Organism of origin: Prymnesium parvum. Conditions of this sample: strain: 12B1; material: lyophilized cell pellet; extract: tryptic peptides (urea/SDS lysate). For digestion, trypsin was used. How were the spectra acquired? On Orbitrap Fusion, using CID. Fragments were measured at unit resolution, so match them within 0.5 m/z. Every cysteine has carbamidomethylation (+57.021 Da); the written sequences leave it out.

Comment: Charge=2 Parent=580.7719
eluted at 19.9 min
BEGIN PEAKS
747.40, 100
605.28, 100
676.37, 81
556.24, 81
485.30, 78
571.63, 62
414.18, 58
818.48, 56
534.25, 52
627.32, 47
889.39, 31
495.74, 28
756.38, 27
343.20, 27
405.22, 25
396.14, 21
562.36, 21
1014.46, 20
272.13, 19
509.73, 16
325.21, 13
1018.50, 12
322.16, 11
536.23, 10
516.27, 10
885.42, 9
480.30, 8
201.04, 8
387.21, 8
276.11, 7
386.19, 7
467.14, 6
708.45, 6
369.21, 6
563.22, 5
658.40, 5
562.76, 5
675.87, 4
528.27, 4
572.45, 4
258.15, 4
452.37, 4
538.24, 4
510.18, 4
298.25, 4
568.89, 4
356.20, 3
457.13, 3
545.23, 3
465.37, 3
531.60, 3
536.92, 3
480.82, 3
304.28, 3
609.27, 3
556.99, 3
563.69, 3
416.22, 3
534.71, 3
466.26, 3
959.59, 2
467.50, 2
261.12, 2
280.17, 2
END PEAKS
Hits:
1. AAEAAAAAEEEK, probability 0.99
Mods: none | Chemical formula: C47H77N13O21 | Theoretical neutral mass: 1159.5357 Da | Mass error: -5.6 ppm | Intensity explained: 85% | Protein match: Uncharacterized protein (AB1Y20_011806, A0AB34IKG8) | Species: Prymnesium parvum
Annotated peaks:
| m/z | ion |
|---|---|
| 258.15 | y2-H2O |
| 272.13 | b3 |
| 276.11 | y2 |
| 325.21 | b4-H2O |
| 343.20 | b4 |
| 386.19 | a5 |
| 387.21 | y3-H2O |
| 396.14 | b5-H2O |
| 405.22 | y3 |
| 414.18 | b5 |
| 485.30 | b6 |
| 509.73 | y10++ |
| 516.27 | y4-H2O |
| 528.27 | a7 |
| 534.25 | y4 |
| 536.23 | y11-H2O++ |
| 538.24 | b7-H2O |
| 545.23 | y11++ |
| 556.24 | b7 |
| 571.63 | prec-H2O++ |
| 605.28 | y5 |
| 609.27 | b8-H2O |
| 627.32 | b8 |
| 658.40 | y6-H2O |
| 676.37 | y6 |
| 747.40 | y7 |
| 756.38 | b9 |
| 818.48 | y8 |
| 885.42 | b10 |
| 889.39 | y9 |
| 1014.46 | b11 |
| 1018.50 | y10 |